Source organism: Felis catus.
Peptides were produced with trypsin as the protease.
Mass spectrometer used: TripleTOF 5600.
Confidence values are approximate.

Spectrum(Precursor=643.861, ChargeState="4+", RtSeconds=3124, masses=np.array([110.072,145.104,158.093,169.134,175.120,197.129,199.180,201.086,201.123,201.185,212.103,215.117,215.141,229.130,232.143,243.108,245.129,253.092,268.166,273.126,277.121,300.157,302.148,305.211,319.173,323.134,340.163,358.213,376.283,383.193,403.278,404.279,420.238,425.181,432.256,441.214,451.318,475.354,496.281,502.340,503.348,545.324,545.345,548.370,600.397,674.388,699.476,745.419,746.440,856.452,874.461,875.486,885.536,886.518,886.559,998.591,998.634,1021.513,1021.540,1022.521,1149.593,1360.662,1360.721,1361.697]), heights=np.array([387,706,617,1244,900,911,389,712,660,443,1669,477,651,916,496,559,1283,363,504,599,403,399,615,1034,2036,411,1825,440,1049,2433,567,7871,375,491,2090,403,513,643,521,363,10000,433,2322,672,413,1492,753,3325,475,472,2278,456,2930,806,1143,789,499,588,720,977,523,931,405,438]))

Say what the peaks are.
b2+	503.35
b1+	404.28
y7+	745.42
b6+	885.54
internal PVAD	383.19
y5+	545.35
y8+	874.46
y4+	432.26
y3+	319.17
internal PNQ	340.16
internal PN	212.10
y6+	674.39
internal VP-CO	169.13
a1+	376.28
tag ion	305.21
y12+	1360.66
internal VP	197.13
y1+	175.12
b4+	699.48
y9+	1021.54
internal EA	201.09
internal LS	201.12
internal IT	215.14
a2+	475.35
y1-NH3+	158.09
y3-NH3+	302.15
internal NQ	243.11
y10+	1149.59
internal PVA	268.17
b7+	998.63
y2+	232.14
y2-NH3+	215.12
y8-H2O+	856.45
b3+	600.40
internal FE	277.12
internal ADI	300.16

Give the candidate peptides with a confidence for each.
[+304.2054]-VVPVADIITPNQFEAELLSGR (almost certain)

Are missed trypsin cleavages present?
Missed sites: 0.